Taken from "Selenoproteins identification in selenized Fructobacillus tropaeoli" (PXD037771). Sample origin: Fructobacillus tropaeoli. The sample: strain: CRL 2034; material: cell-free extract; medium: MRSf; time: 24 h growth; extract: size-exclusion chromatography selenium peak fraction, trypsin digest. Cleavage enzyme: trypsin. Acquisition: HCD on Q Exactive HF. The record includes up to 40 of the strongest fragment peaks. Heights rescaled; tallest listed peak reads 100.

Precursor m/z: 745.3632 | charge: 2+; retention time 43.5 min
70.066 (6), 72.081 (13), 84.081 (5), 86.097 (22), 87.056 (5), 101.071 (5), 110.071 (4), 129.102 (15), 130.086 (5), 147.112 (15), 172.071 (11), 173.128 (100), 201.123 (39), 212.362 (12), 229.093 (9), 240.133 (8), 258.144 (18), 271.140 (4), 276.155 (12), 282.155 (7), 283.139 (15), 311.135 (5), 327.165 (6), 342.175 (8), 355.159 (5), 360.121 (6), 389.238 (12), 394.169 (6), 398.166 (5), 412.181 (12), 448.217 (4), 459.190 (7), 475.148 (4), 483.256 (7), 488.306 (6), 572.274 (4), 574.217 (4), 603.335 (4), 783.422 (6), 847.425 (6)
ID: SLGNGVDPM(ox)DVIEK
Conf.: 99%
Chemical formula: C62H104N16O24S
Calculated monoisotopic mass: 1488.7130 Da
Mass error: -0.8 ppm
Protein match: Valine--tRNA ligase (valS, A0A3F3GZL7)
Precursor neutral mass: 1488.712 Da
Assignments: imm(P) (70.07); imm(V) (72.08); imm(K-NH3) (84.08); imm(L/I) (86.10); imm(N) (87.06); y1-H2O (129.10); y1-NH3 (130.09); y1 (147.11); internal-GN (172.07); a2 (173.13); b2 (201.12); internal-GNG (229.09); b3-H2O (240.13); b3 (258.14); internal-NGV (271.14); y2 (276.16); internal-LGNG (342.18); b4-NH3 (355.16); internal-DPM(ox) (360.12); y3 (389.24); b5-NH3 (412.18); internal-VDPM(ox) (459.19); internal-DPM(ox)D (475.15); y4 (488.31); internal-PM(ox)DVI (572.27); y5 (603.34); y7-CH4SO (783.42); y7 (847.43)